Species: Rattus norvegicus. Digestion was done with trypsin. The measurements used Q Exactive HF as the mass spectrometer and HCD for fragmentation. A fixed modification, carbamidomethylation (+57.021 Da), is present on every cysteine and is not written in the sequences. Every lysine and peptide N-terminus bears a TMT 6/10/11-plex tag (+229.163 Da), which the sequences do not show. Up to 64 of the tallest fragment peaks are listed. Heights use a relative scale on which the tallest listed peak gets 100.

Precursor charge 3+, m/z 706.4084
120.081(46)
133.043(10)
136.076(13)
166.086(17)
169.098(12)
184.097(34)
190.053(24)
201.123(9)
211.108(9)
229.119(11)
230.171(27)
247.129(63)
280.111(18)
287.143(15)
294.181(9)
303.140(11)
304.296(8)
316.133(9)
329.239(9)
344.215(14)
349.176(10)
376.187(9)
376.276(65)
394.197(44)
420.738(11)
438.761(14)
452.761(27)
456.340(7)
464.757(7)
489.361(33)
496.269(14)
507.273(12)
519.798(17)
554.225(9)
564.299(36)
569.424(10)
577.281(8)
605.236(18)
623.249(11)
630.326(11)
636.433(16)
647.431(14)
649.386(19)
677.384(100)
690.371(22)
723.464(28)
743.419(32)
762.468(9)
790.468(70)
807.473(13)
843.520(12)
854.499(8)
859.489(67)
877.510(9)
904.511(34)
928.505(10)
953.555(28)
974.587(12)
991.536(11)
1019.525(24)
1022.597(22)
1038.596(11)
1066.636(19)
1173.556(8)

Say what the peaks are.
376.276 y1, 489.361 y2, 647.431 y4, 807.473 y5, 904.511 y6, 452.761 y6^2, 630.326 b4, 743.419 b5, 953.555 b7, 1066.636 b8, 120.081 Imm-F, 133.043 Imm-C(cam), 230.171 whole tag

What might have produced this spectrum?
1. PSSELPLLFPCGTIK (confidence 99%)

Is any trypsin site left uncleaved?
Zero.

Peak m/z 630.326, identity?
Assignment for m/z 630.326: b4, i.e. the first 4 residues (PSSE), charge 1+.

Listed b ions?
b4, b5, b7 and b8.

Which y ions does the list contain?
y1, y2, y4, y5 and y6.